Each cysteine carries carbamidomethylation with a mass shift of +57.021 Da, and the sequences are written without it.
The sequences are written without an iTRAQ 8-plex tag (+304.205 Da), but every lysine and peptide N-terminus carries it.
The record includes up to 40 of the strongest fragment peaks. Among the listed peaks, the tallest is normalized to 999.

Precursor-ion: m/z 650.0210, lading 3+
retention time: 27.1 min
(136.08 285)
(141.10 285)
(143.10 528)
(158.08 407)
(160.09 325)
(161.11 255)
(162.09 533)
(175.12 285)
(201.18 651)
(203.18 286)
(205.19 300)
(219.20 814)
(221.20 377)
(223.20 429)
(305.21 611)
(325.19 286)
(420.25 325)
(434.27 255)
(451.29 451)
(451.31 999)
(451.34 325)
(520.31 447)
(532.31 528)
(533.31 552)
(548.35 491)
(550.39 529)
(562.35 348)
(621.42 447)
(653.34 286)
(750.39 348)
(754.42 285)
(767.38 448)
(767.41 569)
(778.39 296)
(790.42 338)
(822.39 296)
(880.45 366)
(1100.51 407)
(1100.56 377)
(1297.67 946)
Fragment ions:
y1+	451.31
y2+	550.39
y3+	621.42
b2+	520.31
b4+	754.42
b8+	1100.51
b6-H2O+	880.45
whole tag	305.21
Assignment: NTFSSGSDLNAVK (prob. 99%)
PTMs: only the fixed ones; Monoisotopic mass: 1947.0523 Da; Error: -5.7 ppm; Bond coverage: 6 of 12; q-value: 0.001; Protein's organism: Felis catus; Order not shown by the fragments: N1-T2, F3-S4, S5-D8, L9-N10

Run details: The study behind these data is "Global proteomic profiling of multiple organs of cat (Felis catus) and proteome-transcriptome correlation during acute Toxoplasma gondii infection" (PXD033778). Sample: Felis catus. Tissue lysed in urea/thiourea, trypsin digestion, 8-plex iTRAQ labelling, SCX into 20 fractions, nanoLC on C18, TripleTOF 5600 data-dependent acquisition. Experimental condition: time: 7 days post-infection. Proteins were cut into peptides with trypsin. Data were collected on TripleTOF 5600.